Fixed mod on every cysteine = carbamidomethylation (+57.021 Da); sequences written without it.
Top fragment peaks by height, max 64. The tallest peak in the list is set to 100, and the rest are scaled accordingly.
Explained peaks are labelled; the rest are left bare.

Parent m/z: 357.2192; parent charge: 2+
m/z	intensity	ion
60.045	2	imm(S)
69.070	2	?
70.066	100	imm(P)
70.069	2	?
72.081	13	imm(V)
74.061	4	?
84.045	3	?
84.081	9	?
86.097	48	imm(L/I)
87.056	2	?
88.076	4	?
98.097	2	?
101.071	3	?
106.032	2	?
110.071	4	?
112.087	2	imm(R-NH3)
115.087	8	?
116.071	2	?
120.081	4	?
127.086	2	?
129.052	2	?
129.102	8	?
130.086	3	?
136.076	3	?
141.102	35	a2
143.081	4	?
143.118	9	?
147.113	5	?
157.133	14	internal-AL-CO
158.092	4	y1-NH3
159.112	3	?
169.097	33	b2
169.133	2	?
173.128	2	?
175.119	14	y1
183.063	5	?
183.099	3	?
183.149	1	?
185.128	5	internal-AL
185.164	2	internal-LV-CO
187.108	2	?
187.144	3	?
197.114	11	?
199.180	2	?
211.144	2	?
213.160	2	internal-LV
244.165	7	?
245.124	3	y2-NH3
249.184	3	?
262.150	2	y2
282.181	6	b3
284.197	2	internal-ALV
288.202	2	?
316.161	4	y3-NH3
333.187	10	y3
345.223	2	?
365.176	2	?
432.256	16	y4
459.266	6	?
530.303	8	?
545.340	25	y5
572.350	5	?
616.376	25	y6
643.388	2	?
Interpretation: PALVASR
Chance of being right: 99%
PTMs: none | Molecular formula: C31H56N10O9 | Calculated monoisotopic mass: 712.4232 Da | Cleavages seen: 6 of 6 | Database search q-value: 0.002 | Residues the ladder does not order: none

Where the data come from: Recorded for this sample: genotype: wild type; material: liver. Protease used: trypsin. Fragmented by HCD.